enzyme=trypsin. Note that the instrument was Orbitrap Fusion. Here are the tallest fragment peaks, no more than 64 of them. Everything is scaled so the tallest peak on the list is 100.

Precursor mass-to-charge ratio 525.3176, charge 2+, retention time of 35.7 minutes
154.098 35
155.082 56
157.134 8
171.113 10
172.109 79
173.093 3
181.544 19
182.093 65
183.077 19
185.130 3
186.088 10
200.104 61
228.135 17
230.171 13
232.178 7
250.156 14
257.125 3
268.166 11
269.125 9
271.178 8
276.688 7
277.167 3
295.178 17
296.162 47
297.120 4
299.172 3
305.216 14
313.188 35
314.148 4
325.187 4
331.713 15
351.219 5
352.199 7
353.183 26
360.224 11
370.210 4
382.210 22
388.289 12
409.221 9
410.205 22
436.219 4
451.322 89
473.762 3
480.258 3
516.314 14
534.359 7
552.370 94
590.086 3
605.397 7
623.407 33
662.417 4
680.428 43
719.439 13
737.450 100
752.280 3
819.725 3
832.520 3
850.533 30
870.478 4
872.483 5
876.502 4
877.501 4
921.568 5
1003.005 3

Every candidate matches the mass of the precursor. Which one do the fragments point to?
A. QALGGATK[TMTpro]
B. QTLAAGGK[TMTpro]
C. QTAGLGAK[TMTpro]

A

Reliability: 99%
Marked peaks: 155.082 int AT-H2O, 157.134 int AL-CO, 171.113 int LG, 172.109 a2, 173.093 int AT, 182.093 b2-H2O, 183.077 b2-NH3, 185.130 int AL, 186.088 int GGA, 200.104 b2, 228.135 int LGG, 295.178 b3-H2O, 296.162 b3-NH3, 299.172 int ALGG, 305.216 whole tag, 313.188 b3, 331.713 y4-H2O++, 352.199 b4-H2O, 353.183 b4-NH3, 360.224 y5-H2O++, 370.210 b4, 409.221 b5-H2O, 410.205 b5-NH3, 451.322 y1, 480.258 b6-H2O, 516.314 prec-H2O++, 534.359 y2-H2O, 552.370 y2, 605.397 y3-H2O, 623.407 y3, 662.417 y4-H2O, 680.428 y4, 719.439 y5-H2O, 737.450 y5, 832.520 y6-H2O, 850.533 y6, 921.568 y7